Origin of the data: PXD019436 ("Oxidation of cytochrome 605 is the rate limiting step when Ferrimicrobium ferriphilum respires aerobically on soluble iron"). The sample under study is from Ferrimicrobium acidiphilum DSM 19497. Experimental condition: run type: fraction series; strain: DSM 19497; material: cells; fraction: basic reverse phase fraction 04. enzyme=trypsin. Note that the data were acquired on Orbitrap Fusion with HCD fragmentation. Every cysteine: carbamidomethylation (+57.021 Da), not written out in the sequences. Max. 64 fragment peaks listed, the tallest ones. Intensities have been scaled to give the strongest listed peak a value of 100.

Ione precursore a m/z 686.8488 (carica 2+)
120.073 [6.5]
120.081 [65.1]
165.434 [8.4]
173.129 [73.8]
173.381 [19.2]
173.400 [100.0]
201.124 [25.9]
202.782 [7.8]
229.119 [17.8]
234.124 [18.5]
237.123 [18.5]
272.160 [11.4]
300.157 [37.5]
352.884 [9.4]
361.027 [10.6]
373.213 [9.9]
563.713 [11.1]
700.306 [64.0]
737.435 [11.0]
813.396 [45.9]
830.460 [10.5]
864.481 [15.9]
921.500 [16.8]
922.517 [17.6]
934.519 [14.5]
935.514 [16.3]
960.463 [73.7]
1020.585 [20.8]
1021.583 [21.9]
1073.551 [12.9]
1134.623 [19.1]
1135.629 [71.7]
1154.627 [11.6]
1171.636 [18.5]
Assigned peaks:
y5: 700.306
y6: 813.396
y7: 960.463
y8: 1073.551
b2: 229.119
b3: 300.157
a2: 201.124
a3: 272.160
imm(F): 120.081
Matches:
1. IDAIFLGSYW[+31.9898]R - probable
PTMs: dioxidation on W10
Formula: C65H93N15O18
Calculated monoisotopic mass: 1371.6823 Da
Mass error: +0.5 ppm
From protein: Uncharacterized protein (FEAC_25880, A0A0D8FQY1)
Residues: 126-136
Precursor neutral mass: 1371.683 Da